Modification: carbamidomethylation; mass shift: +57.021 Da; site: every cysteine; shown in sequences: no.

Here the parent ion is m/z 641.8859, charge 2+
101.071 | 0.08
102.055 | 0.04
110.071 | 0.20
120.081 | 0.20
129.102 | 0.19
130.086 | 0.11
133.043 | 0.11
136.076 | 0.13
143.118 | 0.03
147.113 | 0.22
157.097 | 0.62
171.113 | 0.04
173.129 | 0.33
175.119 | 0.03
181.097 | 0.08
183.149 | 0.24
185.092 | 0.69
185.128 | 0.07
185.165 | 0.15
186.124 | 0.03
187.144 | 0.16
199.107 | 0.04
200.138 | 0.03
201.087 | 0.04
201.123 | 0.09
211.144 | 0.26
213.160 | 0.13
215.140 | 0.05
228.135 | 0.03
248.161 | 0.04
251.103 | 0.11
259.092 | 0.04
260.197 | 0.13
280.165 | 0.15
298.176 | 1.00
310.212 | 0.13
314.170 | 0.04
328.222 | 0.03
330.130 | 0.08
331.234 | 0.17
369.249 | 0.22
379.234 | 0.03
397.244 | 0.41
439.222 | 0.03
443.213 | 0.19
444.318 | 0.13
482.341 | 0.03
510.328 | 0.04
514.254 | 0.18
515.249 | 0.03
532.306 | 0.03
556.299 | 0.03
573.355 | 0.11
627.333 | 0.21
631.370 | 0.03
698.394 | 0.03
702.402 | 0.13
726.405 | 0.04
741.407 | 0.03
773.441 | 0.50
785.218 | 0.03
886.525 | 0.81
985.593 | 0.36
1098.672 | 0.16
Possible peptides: {"SPLVIAEELALK": "confident"}
Elemental formula: C59H103N13O18 | Theoretical neutral mass: 1281.7544 Da | Error: +2.2 ppm | Explained intensity: 75% | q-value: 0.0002 | Order not fixed by the main ion series: S1-P2
Identified fragments:
101.071 | 0.08 <none>
102.055 | 0.04 <Imm-E>
110.071 | 0.20 <none>
120.081 | 0.20 <none>
129.102 | 0.19 <y1-H2O>
130.086 | 0.11 <y1-NH3>
133.043 | 0.11 <none>
136.076 | 0.13 <none>
143.118 | 0.03 <none>
147.113 | 0.22 <y1>
157.097 | 0.62 <a2>
171.113 | 0.04 <none>
173.129 | 0.33 <none>
175.119 | 0.03 <none>
181.097 | 0.08 <none>
183.149 | 0.24 <internal PL-CO>
185.092 | 0.69 <b2>
185.128 | 0.07 <internal IA>
185.165 | 0.15 <internal LV-CO>
186.124 | 0.03 <none>
187.144 | 0.16 <none>
199.107 | 0.04 <none>
200.138 | 0.03 <none>
201.087 | 0.04 <internal AE>
201.123 | 0.09 <none>
211.144 | 0.26 <internal PL>
213.160 | 0.13 <internal LV>
215.140 | 0.05 <none>
228.135 | 0.03 <none>
248.161 | 0.04 <none>
251.103 | 0.11 <none>
259.092 | 0.04 <internal EE>
260.197 | 0.13 <y2>
280.165 | 0.15 <b3-H2O>
298.176 | 1.00 <b3>
310.212 | 0.13 <internal PLV>
314.170 | 0.04 <internal IAE>
328.222 | 0.03 <none>
330.130 | 0.08 <internal AEE>
331.234 | 0.17 <y3>
369.249 | 0.22 <a4>
379.234 | 0.03 <b4-H2O>
397.244 | 0.41 <b4>
439.222 | 0.03 <none>
443.213 | 0.19 <internal IAEE>
444.318 | 0.13 <y4>
482.341 | 0.03 <none>
510.328 | 0.04 <b5>
514.254 | 0.18 <none>
515.249 | 0.03 <none>
532.306 | 0.03 <none>
556.299 | 0.03 <none>
573.355 | 0.11 <y5>
627.333 | 0.21 <none>
631.370 | 0.03 <none>
698.394 | 0.03 <none>
702.402 | 0.13 <y6>
726.405 | 0.04 <none>
741.407 | 0.03 <none>
773.441 | 0.50 <y7>
785.218 | 0.03 <none>
886.525 | 0.81 <y8>
985.593 | 0.36 <y9>
1098.672 | 0.16 <y10>

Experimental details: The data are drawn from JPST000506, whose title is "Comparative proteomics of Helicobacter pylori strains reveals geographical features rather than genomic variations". The sample: organism: Helicobacter pylori. Proteins were proteolysed with trypsin.